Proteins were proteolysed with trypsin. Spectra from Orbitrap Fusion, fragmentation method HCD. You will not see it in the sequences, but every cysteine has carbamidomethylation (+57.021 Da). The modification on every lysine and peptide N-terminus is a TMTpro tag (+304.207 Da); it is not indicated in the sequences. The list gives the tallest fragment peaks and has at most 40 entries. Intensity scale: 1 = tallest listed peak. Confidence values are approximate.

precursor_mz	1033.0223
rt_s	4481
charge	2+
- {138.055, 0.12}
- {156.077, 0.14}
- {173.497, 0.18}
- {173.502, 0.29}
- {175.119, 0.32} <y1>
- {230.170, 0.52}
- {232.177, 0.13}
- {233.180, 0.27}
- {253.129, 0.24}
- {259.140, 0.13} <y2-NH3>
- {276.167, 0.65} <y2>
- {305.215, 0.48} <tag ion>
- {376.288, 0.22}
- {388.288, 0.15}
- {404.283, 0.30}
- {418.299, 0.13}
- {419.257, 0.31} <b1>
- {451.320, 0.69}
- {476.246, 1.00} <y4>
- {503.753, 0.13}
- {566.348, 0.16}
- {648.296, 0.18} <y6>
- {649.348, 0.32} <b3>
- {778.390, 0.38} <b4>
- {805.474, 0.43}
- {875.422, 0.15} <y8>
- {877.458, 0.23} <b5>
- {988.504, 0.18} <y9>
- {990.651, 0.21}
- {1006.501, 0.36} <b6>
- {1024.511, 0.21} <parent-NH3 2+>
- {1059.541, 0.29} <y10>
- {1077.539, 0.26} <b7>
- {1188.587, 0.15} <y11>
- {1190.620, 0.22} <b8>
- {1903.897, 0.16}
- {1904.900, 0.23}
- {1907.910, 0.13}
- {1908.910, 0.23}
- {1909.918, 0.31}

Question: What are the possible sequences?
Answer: {"NTEEVEAILNGDAETR": "99%"}